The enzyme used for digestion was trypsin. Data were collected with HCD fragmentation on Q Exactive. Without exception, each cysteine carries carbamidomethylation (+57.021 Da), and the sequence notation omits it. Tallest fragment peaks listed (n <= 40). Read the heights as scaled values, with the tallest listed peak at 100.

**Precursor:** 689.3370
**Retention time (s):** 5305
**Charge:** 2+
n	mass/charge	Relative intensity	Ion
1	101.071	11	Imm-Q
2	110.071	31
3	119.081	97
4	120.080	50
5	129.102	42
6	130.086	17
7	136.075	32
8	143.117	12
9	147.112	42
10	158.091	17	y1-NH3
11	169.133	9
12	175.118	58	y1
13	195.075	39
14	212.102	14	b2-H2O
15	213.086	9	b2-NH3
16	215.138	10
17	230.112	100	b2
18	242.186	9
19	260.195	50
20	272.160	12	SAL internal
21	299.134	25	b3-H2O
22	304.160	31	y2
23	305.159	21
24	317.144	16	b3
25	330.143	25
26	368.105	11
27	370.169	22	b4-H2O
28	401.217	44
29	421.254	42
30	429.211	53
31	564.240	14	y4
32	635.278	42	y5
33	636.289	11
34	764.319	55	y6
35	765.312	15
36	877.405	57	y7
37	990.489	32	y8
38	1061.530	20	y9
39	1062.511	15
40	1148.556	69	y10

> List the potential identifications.
1. TQSALLEAMEER (confidence 99%)

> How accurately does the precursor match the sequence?
The calculated m/z is 689.3376, so the error is -0.8 ppm.